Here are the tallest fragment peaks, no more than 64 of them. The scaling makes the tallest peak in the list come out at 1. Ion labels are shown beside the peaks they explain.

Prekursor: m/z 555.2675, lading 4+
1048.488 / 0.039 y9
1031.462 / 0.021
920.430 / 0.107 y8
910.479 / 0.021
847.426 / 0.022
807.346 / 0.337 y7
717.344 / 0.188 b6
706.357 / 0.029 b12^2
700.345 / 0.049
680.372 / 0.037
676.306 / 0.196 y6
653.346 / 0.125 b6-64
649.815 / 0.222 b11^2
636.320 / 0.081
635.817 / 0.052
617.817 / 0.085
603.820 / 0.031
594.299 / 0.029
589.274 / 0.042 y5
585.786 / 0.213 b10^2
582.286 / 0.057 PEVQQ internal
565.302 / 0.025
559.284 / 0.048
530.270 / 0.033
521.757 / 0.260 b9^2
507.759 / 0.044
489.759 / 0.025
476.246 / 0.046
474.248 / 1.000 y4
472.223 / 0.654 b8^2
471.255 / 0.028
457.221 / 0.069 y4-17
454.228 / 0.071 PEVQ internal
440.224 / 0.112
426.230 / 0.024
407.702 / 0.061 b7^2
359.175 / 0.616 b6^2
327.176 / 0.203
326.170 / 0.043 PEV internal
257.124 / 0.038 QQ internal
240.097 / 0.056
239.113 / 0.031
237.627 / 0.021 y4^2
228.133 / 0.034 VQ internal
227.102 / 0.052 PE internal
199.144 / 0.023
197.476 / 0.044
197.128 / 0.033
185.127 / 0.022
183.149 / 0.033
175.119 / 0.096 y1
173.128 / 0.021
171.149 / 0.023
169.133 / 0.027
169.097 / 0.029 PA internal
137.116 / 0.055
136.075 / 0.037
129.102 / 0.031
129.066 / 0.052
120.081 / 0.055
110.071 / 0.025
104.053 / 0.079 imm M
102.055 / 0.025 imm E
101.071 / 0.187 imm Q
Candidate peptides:
  RRAM(ox)ADPEVQQIMSDPAMR, confident
Monoisotopic mass: 2217.0453 Da
Matched intensity: 76%
Cleavages seen: 11 of 18
From protein: Stress-induced-phosphoprotein 1 (STIP1, P31948)
Residues: 487-505
Observed mass: 2217.041 Da

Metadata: Origin (species): Homo sapiens. Experimental condition: strain: HEK293; material: cells; extract: total proteome; method: SILAC labelling; fraction: 01. Protease: trypsin. Acquired with HCD fragmentation.